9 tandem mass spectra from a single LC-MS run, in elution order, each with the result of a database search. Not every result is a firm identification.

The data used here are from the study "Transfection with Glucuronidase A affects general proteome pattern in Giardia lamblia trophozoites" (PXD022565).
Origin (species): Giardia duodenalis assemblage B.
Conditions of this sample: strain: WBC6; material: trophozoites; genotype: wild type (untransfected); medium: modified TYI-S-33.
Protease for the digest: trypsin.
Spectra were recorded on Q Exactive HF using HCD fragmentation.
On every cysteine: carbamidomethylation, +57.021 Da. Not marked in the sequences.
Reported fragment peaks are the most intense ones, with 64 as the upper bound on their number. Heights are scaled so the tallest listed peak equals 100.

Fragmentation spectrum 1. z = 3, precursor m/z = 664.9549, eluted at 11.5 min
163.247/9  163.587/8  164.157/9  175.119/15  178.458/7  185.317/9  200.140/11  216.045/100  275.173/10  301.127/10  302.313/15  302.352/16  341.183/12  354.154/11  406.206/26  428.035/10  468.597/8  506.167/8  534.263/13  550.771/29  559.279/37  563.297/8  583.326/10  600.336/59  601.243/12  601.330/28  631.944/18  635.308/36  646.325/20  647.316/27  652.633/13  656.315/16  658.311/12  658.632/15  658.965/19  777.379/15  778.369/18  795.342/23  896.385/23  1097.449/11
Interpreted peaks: 175.119 is y1; 200.140 is b2; 406.206 is y4; 534.263 is y5; 635.308 is y6; 795.342 is y7; 896.385 is y8
Suggested sequence: AKDAAHSDNGETCTQGSSR picked at isotope +1, 75%; or AKDAAHSDN(deam)GETCTQGSSR, 15%

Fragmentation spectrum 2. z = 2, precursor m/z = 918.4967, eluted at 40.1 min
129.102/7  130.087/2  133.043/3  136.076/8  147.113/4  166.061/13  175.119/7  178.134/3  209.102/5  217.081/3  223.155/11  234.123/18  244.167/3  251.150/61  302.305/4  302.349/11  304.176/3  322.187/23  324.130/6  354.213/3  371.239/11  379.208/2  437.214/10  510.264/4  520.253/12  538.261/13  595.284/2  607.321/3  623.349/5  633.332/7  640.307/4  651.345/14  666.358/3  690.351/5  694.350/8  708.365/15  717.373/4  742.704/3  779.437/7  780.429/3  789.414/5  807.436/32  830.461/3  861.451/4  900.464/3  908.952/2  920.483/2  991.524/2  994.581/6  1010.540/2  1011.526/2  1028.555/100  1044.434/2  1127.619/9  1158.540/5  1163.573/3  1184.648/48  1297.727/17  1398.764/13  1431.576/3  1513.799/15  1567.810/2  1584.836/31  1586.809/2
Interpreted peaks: 133.043 is immonium C(cam); 175.119 is y1; 209.102 is int(HA); 217.081 is int(DT); 223.155 is a2; 251.150 is b2; 304.176 is b3-H2O; 322.187 is b3; 324.130 is int(HAD); 354.213 is y3-NH3; 371.239 is y3; 437.214 is b4; 510.264 is a5; 520.253 is b5-H2O; 538.261 is b5; 623.349 is a6; 633.332 is b6-H2O; 651.345 is b6; 690.351 is b7-H2O; 708.365 is b7; 717.373 is y6; 779.437 is a8; 807.436 is b8; 830.461 is y7; 861.451 is y16^2; 1010.540 is y9-H2O; 1011.526 is y9-NH3; 1028.555 is y9; 1127.619 is y10; 1184.648 is y11; 1297.727 is y12; 1398.764 is y13; 1513.799 is y14; 1567.810 is y15-NH3; 1584.836 is y15
Suggested sequence: LHADTLGVPTLCSVPVR picked at isotope +1, 99%

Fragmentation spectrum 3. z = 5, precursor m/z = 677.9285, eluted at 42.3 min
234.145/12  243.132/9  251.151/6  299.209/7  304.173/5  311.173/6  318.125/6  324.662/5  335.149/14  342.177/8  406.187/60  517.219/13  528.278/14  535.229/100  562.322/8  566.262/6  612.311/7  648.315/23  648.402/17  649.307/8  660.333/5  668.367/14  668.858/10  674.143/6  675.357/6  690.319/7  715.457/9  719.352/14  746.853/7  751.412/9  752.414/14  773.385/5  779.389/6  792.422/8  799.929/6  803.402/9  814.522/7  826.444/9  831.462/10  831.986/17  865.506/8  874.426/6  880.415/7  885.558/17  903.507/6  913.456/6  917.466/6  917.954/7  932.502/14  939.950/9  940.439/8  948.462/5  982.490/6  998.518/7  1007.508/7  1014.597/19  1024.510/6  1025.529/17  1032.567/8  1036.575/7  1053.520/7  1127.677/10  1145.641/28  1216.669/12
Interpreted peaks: 243.132 is int(LE); 251.151 is int(HL); 299.209 is b3; 318.125 is y2-NH3; 324.662 is y5^2; 335.149 is y2; 406.187 is y3; 517.219 is y4-H2O; 528.278 is b5; 535.229 is y4; 648.315 is y5; 675.357 is b6; 690.319 is b11^2; 719.352 is y6; 746.853 is b12^2; 803.402 is b13^2; 917.466 is b8-H2O; 939.950 is b16^2
Suggested sequence: AKVNDFPYCFHLLSGEKEQVSSEALEACR picked at isotope +1, 90%

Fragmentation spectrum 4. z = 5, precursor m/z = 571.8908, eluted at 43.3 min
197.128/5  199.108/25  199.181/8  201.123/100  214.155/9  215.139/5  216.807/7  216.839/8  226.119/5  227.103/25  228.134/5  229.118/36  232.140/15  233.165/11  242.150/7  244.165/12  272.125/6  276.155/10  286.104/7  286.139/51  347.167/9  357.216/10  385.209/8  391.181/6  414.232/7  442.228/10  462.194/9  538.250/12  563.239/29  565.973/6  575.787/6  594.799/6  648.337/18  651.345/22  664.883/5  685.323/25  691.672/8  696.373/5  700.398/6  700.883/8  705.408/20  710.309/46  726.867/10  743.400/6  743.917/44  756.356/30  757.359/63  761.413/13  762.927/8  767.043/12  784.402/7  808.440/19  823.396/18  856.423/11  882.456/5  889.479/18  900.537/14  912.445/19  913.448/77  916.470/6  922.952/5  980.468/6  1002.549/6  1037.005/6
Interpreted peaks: 286.139 is b3; 385.209 is b4; 414.232 is a5; 442.228 is b5; 685.323 is y5; 691.672 is y16^3; 726.867 is y11^2; 767.043 is y18^3; 784.402 is y6; 922.952 is y14^2; 980.468 is y15^2; 1037.005 is y16^2
Suggested sequence: IGDVGLPEIDYTKRPDYHVFEAYR picked at isotope +2, 90%

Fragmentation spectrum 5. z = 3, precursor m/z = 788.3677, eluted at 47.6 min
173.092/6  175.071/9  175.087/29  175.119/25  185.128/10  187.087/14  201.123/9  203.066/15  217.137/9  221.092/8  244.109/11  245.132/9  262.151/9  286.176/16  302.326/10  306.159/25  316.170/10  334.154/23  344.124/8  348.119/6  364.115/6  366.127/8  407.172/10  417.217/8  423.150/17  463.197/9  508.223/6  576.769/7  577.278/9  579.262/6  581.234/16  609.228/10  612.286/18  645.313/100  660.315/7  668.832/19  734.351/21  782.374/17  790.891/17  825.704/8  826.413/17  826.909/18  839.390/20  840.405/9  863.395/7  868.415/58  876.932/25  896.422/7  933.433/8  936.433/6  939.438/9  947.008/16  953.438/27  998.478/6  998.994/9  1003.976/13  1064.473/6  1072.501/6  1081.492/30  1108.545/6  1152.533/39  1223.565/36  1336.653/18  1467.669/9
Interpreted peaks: 173.092 is int(TA); 175.071 is a2; 175.119 is y1; 185.128 is int(AL); 203.066 is b2; 217.137 is int(LM-CO); 221.092 is int(YG); 244.109 is int(GW); 245.132 is int(LM); 286.176 is int(TAL); 316.170 is int(ALM); 348.119 is b3-H2O; 366.127 is b3; 407.172 is int(YGW); 417.217 is int(TALM); 423.150 is b4; 576.769 is y10^2; 581.234 is a5; 609.228 is b5; 612.286 is y11^2; 645.313 is y5; 660.315 is y12-NH3^2; 668.832 is y12^2; 734.351 is y13^2; 782.374 is y6; 790.891 is y14^2; 826.413 is y15^2; 826.909 is y15^2+i; 839.390 is y7; 868.415 is y16-NH3^2; 876.932 is y16^2; 953.438 is y8; 998.478 is y18^2; 1064.473 is y9-NH3; 1081.492 is y9; 1152.533 is y10; 1223.565 is y11; 1336.653 is y12
Suggested sequence: SDYGWTALMLAAQNGHPNCVR picked at isotope +2, 99%

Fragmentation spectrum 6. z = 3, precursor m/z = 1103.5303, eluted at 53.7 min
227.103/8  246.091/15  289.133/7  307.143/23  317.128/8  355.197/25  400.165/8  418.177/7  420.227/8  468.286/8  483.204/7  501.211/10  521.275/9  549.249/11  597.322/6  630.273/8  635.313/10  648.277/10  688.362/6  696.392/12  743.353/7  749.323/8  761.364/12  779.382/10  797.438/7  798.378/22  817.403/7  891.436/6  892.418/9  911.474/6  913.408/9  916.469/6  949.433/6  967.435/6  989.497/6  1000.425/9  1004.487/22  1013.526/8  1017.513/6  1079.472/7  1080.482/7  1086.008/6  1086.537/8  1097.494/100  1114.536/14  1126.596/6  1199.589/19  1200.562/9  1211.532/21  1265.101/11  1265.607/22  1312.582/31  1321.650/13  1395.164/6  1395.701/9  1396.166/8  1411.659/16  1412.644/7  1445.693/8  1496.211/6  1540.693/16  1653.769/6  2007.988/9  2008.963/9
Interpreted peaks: 227.103 is int(PE); 246.091 is b3; 289.133 is y2-H2O; 307.143 is y2; 317.128 is b4; 355.197 is int(PEK); 400.165 is b5-H2O; 418.177 is b5; 420.227 is y3; 501.211 is b6-H2O; 521.275 is y4; 549.249 is y9^2; 597.322 is int(PEKIE); 635.313 is y5; 648.277 is b7-H2O; 696.392 is int(PEKIEV); 761.364 is b8-H2O; 779.382 is b8; 798.378 is y6; 891.436 is y15^2; 892.418 is b9-H2O; 913.408 is y7; 949.433 is b10-H2O; 967.435 is b10; 989.497 is b19-H2O^2; 1000.425 is y8; 1004.487 is y17^2; 1079.472 is y9-H2O; 1080.482 is y9-NH3; 1086.008 is y18^2; 1097.494 is y9; 1114.536 is y19^2; 1199.589 is y21^2; 1211.532 is y10; 1265.101 is y22^2; 1265.607 is y22^2+i; 1312.582 is y11; 1321.650 is y23^2; 1395.164 is y24^2; 1411.659 is y12; 1445.693 is y25^2; 1496.211 is y26^2; 1540.693 is y13; 1653.769 is y14; 2007.988 is y17
Suggested sequence: GGMATTFLMGIGYPEKIEVTNPSDYNTLCK picked at isotope +1, 99%

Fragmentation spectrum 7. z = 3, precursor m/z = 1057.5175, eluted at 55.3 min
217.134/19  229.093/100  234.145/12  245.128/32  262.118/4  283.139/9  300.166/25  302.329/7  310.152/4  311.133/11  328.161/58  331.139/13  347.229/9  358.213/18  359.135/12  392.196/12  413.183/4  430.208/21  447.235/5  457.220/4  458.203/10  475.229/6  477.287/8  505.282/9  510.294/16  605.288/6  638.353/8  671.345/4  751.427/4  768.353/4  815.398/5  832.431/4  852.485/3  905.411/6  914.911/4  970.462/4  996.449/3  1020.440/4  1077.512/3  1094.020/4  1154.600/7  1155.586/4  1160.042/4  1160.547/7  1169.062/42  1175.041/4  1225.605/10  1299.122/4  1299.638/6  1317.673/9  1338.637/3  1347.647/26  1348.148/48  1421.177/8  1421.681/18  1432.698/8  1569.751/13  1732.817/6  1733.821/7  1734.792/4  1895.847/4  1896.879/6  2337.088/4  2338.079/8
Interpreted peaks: 217.134 is int(FP-CO); 229.093 is b3; 234.145 is y2; 245.128 is int(FP); 300.166 is a4; 310.152 is b4-H2O; 311.133 is b4-NH3; 328.161 is b4; 347.229 is y3; 358.213 is int(PFL); 392.196 is int(FPF); 447.235 is a5; 457.220 is b5-H2O; 458.203 is b5-NH3; 475.229 is b5; 505.282 is int(FPFL); 510.294 is y4; 638.353 is y5; 751.427 is y6; 815.398 is b8-NH3; 832.431 is b8; 852.485 is y7; 1154.600 is y10; 1160.042 is y20-H2O^2; 1160.547 is y20-NH3^2; 1169.062 is y20^2; 1225.605 is y21^2; 1299.122 is y22^2; 1299.638 is y11-H2O; 1317.673 is y11; 1338.637 is y23-H2O^2; 1347.647 is y23^2; 1348.148 is y23^2+i; 1421.177 is y24^2; 1421.681 is y24^2+i; 1432.698 is y12; 1569.751 is y13; 1732.817 is y14; 1733.821 is y14+i; 1895.847 is y15; 2337.088 is y20; 2338.079 is y20+i
Suggested sequence: NGGVFPFLPSGSLYYHDYSTNTLQYISK picked at isotope +2, 99%

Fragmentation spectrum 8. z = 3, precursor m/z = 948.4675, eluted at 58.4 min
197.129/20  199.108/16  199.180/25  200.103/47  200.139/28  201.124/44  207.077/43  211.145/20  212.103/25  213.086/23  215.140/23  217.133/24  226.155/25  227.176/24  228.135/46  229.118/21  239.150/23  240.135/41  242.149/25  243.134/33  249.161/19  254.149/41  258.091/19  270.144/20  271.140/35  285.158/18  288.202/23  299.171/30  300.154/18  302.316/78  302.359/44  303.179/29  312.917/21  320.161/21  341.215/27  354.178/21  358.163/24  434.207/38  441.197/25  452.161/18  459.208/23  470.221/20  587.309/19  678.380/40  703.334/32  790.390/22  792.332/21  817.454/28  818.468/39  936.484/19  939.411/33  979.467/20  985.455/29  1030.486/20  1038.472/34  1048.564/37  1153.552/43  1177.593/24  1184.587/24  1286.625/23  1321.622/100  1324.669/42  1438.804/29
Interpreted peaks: 207.077 is b1; 320.161 is b2; 434.207 is b3; 792.332 is y7; 939.411 is y8; 985.455 is b7; 1038.472 is y9; 1153.552 is b9; 1321.622 is y11
Suggested sequence: (carb)-YINIWHDPALQKPWVFCNAGGWK, 40%

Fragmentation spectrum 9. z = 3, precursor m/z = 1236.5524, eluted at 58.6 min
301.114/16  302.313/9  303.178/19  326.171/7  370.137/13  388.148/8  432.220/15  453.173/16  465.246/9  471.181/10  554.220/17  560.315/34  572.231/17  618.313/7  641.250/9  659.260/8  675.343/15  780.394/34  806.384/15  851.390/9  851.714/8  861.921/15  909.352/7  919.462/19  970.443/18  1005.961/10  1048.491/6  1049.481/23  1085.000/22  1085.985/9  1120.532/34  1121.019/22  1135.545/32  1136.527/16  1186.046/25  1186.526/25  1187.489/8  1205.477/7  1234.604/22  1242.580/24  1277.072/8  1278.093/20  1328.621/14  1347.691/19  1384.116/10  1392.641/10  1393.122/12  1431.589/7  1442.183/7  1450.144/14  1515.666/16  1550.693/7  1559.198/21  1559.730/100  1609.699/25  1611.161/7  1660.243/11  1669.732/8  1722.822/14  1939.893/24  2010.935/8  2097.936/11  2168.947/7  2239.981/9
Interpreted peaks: 301.114 is b4; 303.178 is y3; 326.171 is int(PDI); 370.137 is b5-H2O; 388.148 is b5; 432.220 is y4; 471.181 is b6-H2O; 560.315 is y5; 572.231 is b7-H2O; 659.260 is b8-H2O; 675.343 is y6; 780.394 is y14^2; 806.384 is y7; 861.921 is y15^2; 919.462 is y8; 970.443 is y17^2; 1005.961 is y18^2; 1048.491 is y9; 1049.481 is y19^2; 1085.000 is y20^2; 1120.532 is y21^2; 1135.545 is y10; 1186.046 is y22^2; 1205.477 is b13-H2O; 1234.604 is y11; 1242.580 is y23^2; 1278.093 is y24^2; 1328.621 is y25^2; 1347.691 is y12; 1384.116 is y26-NH3^2; 1392.641 is y26^2; 1450.144 is y27^2; 1515.666 is y28^2; 1550.693 is y29-NH3^2; 1559.198 is y29^2; 1609.699 is b17; 1660.243 is y31^2; 1722.822 is y15; 1939.893 is y17; 2010.935 is y18; 2097.936 is y19
Suggested sequence: DGAGSTTSMDQTALMAASAGCYPDIVSELMDKEAGR picked at isotope +1, 99%